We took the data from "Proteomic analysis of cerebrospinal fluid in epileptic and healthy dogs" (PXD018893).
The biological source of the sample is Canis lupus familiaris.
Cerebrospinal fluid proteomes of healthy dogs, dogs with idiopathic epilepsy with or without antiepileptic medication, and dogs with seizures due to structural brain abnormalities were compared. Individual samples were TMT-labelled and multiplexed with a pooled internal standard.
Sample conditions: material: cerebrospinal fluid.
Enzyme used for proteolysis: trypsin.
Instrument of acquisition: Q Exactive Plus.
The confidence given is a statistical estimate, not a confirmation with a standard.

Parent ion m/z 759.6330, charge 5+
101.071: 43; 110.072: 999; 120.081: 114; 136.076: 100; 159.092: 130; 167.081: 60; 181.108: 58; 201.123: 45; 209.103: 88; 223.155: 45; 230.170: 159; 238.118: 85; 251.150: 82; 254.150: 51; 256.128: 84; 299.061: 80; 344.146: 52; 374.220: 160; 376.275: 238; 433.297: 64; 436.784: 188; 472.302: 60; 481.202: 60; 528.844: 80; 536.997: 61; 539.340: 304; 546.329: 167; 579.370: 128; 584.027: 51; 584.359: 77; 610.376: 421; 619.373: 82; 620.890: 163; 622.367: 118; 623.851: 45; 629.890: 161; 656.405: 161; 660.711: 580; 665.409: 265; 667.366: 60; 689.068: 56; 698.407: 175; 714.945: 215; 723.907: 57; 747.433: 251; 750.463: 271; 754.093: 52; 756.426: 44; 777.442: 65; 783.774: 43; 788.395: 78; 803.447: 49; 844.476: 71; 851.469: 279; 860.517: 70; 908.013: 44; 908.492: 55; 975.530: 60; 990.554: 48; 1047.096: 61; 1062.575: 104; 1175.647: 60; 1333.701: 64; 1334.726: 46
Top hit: [TMT6plex]-K[TMT6plex]VADALTTAVAHLDDLPSALSALSDLHAYK[TMT6plex] (prob. 99%)
Monoisotopic mass: 3793.1234 Da
Error: +1.4 ppm
Matched intensity: 84%
Bond coverage: 23 of 29
From protein: Hemoglobin subunit alpha1 (HBQ1, A0A5B8JID5)
Protein's organism: Canis lupus
Measured neutral mass: 3793.129 Da
Stretches of unproven order: K1-D4, P17-A19, S24-D25
What each peak is: 376.275: y1+, 539.340: y2+, 610.376: y3+, 747.433: y4+, 374.220: y4++, 860.517: y5+, 1062.575: y7+, 1175.647: y8+, 623.851: y9++, 667.366: y10++, 723.907: y11++, 851.469: y14++, 908.013: y15++, 436.784: b4++, 472.302: b5++, 528.844: b6++, 579.370: b7++, 629.890: b8++, 665.409: b9++, 714.945: b10++, 750.463: b11++, 546.329: b12+++, 584.027: b13+++, 622.367: b14+++, 990.554: b15++, 660.711: b15+++, 1047.096: b16++, 698.407: b16+++, 620.890: b8-H2O++, 656.405: b9-H2O++, 181.108: AH-CO internal, 201.123: LS internal, 209.103: AH internal, 223.155: HL-CO internal, 238.118: PSA-H2O internal, 251.150: HL internal, 256.128: PSA internal, 344.146: LDD internal, 481.202: HLDD internal, 110.072: immonium H, 136.076: immonium Y, 230.170: intact tag, 584.359: b13+++ isotope